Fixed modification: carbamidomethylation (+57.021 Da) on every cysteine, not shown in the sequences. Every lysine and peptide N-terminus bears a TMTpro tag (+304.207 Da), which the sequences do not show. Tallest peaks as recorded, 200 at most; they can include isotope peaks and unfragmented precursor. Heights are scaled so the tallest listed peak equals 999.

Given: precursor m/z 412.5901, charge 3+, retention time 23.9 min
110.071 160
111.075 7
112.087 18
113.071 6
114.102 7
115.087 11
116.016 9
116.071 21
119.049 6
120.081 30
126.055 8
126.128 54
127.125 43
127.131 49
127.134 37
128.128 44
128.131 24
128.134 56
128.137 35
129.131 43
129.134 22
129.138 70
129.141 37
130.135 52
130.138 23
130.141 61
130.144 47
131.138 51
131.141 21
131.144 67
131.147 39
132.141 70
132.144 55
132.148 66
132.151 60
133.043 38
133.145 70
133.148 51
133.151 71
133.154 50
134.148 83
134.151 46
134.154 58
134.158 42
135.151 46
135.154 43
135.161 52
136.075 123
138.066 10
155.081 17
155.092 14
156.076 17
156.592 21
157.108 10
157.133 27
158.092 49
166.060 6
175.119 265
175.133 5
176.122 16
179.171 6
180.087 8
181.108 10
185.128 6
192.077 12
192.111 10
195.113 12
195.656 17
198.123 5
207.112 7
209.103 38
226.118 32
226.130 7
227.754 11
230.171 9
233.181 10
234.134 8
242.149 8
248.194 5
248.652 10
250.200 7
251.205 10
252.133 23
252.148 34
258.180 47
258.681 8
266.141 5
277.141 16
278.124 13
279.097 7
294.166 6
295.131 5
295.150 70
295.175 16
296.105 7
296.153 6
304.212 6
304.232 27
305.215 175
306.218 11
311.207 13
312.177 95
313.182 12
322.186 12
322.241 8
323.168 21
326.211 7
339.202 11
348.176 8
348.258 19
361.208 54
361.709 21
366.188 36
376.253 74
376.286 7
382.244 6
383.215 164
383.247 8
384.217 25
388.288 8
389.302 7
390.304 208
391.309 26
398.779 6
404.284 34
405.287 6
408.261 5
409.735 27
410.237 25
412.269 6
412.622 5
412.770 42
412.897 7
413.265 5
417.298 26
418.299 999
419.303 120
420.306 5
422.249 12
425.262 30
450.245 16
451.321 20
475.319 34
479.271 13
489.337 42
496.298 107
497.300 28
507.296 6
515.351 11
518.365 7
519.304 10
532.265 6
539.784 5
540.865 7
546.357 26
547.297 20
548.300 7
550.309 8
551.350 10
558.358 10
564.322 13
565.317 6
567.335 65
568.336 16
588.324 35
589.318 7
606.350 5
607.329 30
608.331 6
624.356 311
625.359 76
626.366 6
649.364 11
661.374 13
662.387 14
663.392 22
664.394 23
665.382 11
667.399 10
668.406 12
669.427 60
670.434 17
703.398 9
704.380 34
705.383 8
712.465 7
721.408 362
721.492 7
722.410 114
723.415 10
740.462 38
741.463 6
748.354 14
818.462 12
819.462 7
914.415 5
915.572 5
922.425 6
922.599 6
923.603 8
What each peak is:
175.119: y1
312.177: y2
156.592: y2^2
383.215: y3
192.111: y3^2
496.298: y4
248.652: y4^2
567.335: y5
624.356: y6
721.408: y7
361.208: y7^2
818.462: y8
409.735: y8^2
418.299: b1
515.351: b2
669.427: b4
740.462: b5
157.108: y1-H2O
158.092: y1-NH3
294.166: y2-H2O
295.150: y2-NH3
366.188: y3-NH3
479.271: y4-NH3
550.309: y5-NH3
607.329: y6-NH3
704.380: y7-NH3
390.304: a1
712.465: a5
155.081: internal-PG
157.133: internal-AL-CO
181.108: internal-AH-CO
185.128: internal-AL
195.113: internal-PP
209.103: internal-AH
226.118: internal-PGA
242.149: internal-GAL
252.133: internal-PPG
322.186: internal-LAH
339.202: internal-PGAL
410.237: internal-PGALA
507.296: internal-PPGALA
547.297: internal-PGALAH
110.071: imm. H
112.087: imm. R-NH3
305.215: whole tag
126.128: tag reporter
127.125: tag reporter
127.131: tag reporter
127.134: tag reporter
128.128: tag reporter
128.131: tag reporter
128.134: tag reporter
128.137: tag reporter
129.131: tag reporter
129.134: tag reporter
129.138: tag reporter
129.141: tag reporter
130.135: tag reporter
130.138: tag reporter
130.141: tag reporter
130.144: tag reporter
131.138: tag reporter
131.141: tag reporter
131.144: tag reporter
131.147: tag reporter
132.141: tag reporter
132.144: tag reporter
132.148: tag reporter
132.151: tag reporter
133.145: tag reporter
133.148: tag reporter
133.151: tag reporter
133.154: tag reporter
134.148: tag reporter
134.151: tag reporter
134.154: tag reporter
134.158: tag reporter
135.151: tag reporter
135.154: tag reporter
135.161: tag reporter
111.075: imm. H M+1
176.122: y1 M+1
296.153: y2-NH3 M+1
306.218: whole tag M+1
313.182: y2 M+1
361.709: y7^2 M+1
384.217: y3 M+1
391.309: a1 M+1
419.303: b1 M+1
420.306: b1 M+2
497.300: y4 M+1
548.300: internal-PGALAH M+1
568.336: y5 M+1
608.331: y6-NH3 M+1
625.359: y6 M+1
626.366: y6 M+2
670.434: b4 M+1
705.383: y7-NH3 M+1
722.410: y7 M+1
723.415: y7 M+2
741.463: b5 M+1
819.462: y8 M+1
Best hit: LPPGALAHR (99%)
PTMs: only the fixed ones | Chemical formula: C50[13C]7H95N15[15N]2O13 | Explained intensity: 81% | Backbone bonds with an ion: 8 of 8 | Protein: Ras and Rab interactor 1 (RIN1, Q13671) | Protein positions: 684-692 | Taxon: Homo sapiens | Precursor neutral mass: 1234.748 Da

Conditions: The sample was prepared from Homo sapiens. Recorded for this sample: material: cells. Protease: trypsin. Tandem mass spectra were obtained by HCD.